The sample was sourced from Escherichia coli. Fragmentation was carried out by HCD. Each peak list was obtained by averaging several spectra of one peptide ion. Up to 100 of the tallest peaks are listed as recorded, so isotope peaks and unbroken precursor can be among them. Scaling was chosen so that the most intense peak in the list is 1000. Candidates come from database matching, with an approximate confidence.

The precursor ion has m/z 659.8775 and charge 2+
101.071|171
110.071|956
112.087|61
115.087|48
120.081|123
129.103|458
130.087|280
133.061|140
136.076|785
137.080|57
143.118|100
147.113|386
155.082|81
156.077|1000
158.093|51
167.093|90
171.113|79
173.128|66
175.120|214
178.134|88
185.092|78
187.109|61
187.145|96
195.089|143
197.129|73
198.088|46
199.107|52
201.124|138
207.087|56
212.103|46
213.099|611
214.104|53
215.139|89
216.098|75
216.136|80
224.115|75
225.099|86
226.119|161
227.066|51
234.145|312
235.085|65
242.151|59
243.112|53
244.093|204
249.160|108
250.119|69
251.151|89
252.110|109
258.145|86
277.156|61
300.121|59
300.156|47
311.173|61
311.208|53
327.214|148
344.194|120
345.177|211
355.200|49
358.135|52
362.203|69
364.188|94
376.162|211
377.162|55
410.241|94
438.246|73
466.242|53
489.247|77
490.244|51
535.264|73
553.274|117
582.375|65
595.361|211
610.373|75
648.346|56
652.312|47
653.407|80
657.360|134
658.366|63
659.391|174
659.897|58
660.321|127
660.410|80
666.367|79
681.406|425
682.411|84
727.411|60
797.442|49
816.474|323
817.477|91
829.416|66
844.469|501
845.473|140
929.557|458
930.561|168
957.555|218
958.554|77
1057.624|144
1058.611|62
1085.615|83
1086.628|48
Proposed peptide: GLRPSVAYLQSK (secure)
PTMs: none | Calculated mass: 1317.7405 Da | Cleavages seen: 8 of 11 | Protein match: Putative outer membrane porin protein NmpC (nmpC, P21420) | Protein positions: 290-301 | Protein's organism: Escherichia coli | Residues the ladder does not order: G1-L2, P4-V6
Peaks accounted for:
101.071  Imm-Q
112.087  Imm-R-NH3
129.103  y1-H2O
130.087  y1-NH3
136.076  Imm-Y
137.080  Imm-Y isotope
143.118  a2
147.113  y1
171.113  b2
216.136  y2-H2O
234.145  y2
258.145  int SVA
327.214  b3
344.194  y3-H2O
345.177  y3-NH3
355.200  y6^2
362.203  y3
582.375  a6
610.373  b6
653.407  a7
681.406  b7
682.411  b7 isotope
816.474  a8
817.477  a8 isotope
844.469  b8
845.473  b8 isotope
929.557  a9
930.561  a9 isotope
957.555  b9
958.554  b9 isotope
1057.624  a10
1058.611  a10 isotope
1085.615  b10
1086.628  b10 isotope